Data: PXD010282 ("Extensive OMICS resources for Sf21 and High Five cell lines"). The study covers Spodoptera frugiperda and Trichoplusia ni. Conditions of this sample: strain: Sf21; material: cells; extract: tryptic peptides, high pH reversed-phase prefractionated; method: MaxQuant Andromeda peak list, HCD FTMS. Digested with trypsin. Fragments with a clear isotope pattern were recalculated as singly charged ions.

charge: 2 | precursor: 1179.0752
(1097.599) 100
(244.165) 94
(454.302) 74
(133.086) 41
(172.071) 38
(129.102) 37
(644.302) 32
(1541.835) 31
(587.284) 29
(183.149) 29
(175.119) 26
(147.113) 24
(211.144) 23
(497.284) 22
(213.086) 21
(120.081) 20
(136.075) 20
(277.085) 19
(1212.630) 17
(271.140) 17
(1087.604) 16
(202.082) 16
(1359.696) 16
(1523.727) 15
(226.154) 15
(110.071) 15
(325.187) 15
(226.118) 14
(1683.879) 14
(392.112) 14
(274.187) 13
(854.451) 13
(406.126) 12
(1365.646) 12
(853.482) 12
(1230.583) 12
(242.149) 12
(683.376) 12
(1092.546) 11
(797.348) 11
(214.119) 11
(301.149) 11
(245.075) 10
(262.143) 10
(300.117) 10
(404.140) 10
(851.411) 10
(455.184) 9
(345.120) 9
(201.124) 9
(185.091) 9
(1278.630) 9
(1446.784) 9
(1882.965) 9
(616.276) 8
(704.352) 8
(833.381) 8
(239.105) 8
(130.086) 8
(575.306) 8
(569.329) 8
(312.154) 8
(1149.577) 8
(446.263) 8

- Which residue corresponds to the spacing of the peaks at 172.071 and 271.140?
  The residue matching the gap of 99.069 is valine (V), residue mass 99.068.

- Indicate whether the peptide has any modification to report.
  Negative.

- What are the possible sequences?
  GNVNSSDPLNFDPFGLNDPLPK
Confidence in the match: high, 99%

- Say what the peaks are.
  {"147.113": "y1", "244.165": "y2", "454.302": "y4", "569.329": "y5", "683.376": "y6", "853.482": "y8", "1097.599": "y10", "1212.630": "y11", "1359.696": "y12", "1683.879": "y15", "172.071": "b2", "271.140": "b3", "129.102": "y1-H2O", "130.086": "y1-NH3", "226.154": "y2-H2O", "455.184": "b5-NH3", "300.117": "internal SDP", "301.149": "internal VNS", "325.187": "internal PLN", "404.140": "internal NSSD", "587.284": "internal PLNFD", "644.302": "internal PFGLND", "120.081": "immonium F"}

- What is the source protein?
  Cyclin-G-associated kinase (LOC118262157, A0A9R0E2S4, Spodoptera frugiperda), residues 913 to 934 (other genes whose proteins hold it: 1).

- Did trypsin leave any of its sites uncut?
  Missed sites: 0.

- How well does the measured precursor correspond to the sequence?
  The error is +1.0 ppm, given a calculated m/z of 1179.0740.